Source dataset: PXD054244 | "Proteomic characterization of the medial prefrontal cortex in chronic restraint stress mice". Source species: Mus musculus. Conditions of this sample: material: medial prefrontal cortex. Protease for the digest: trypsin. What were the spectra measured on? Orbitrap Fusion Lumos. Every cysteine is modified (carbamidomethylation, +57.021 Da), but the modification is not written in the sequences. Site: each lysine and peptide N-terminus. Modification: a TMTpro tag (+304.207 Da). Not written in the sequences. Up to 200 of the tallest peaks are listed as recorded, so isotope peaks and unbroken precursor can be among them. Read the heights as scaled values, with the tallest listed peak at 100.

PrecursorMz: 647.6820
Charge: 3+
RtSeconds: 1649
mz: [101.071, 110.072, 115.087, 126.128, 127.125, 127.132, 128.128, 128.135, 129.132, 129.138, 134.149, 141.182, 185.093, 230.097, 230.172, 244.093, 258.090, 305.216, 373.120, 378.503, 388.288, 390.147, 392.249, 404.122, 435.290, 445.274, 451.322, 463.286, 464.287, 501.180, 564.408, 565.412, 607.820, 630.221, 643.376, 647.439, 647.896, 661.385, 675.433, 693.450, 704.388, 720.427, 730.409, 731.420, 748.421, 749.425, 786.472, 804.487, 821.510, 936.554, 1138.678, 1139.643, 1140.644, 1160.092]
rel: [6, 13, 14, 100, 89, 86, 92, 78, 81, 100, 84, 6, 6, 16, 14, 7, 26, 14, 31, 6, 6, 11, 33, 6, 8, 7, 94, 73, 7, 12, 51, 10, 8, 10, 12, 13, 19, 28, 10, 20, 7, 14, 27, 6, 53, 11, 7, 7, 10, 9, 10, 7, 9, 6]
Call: SAPTSPCDQELK
How sure: near certain, 99%
Mass error: +3.7 ppm
Backbone bonds with an ion: 8 of 11
Stretches of unproven order: P3-T4, P6-D8
What each peak is:
imm Q: 101.07
reporter ion: 126.13
reporter ion: 127.13
reporter ion: 127.13
reporter ion: 128.13
reporter ion: 128.14
reporter ion: 129.13
reporter ion: 129.14
reporter ion: 134.15
int SP: 185.09
int PC-CO: 230.10
int DQ: 244.09
int PC: 258.09
cleaved tag: 305.22
int PCD: 373.12
b1: 392.25
a2: 435.29
b2-H2O: 445.27
y1: 451.32
b2: 463.29
b2 iso1: 464.29
int PCDQ: 501.18
y2: 564.41
y2 iso1: 565.41
int PCDQE: 630.22
b4-H2O: 643.38
b4: 661.39
y3: 693.45
a5: 720.43
b5-H2O: 730.41
b5: 748.42
b5 iso1: 749.43
y4-NH3: 804.49
y4: 821.51